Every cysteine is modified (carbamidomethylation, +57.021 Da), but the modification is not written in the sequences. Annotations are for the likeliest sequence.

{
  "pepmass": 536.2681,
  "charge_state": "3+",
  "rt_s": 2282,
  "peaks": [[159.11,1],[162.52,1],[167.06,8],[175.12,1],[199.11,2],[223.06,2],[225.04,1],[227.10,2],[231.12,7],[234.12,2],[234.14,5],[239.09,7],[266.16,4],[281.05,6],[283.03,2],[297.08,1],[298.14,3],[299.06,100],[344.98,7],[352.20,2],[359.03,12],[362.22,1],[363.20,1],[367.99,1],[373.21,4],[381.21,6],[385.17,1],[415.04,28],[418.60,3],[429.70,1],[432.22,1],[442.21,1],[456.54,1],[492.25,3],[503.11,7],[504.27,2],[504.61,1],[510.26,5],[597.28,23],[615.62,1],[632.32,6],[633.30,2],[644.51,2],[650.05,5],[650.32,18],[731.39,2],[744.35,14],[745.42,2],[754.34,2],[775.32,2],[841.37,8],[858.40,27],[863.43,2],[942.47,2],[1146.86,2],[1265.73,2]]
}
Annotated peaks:
| m/z | ion |
|---|---|
| 234.14 | y2 +SK |
| 381.21 | y3 +F |
| 510.26 | y4 +E |
| 597.28 | y5 +S |
| 744.35 | y6 +F |
| 858.40 | y7 +N |
| 429.70 | y7 2+ |
| 266.16 | b2 +KH |
| 650.32 | b6 |
| 863.43 | b8 +VN |
| 432.22 | b8 2+ |
| 363.20 | y3-H2O |
| 492.25 | y4-H2O |
| 841.37 | y7-NH3 |
| 632.32 | b6-H2O |
| 633.30 | b6-NH3 |
| 731.39 | b7-H2O |
| 298.14 | int. PEA |
| 385.17 | int. PEAS |
Ranked matches:
1) KHPEASVNFSEFSK (prob. 99%)
Chemical formula: C72H107N19O23
Monoisotopic mass: 1605.7787 Da
Mass error: +2.3 ppm
Intensity explained: 36%
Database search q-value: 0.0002
Order taken from the database: K1-H2, P3-S6, S13-K14

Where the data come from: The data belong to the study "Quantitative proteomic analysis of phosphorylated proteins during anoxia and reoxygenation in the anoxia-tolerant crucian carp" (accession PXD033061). Origin (species): Carassius carassius. Peptides were produced with trypsin as the protease. Measured on Q Exactive.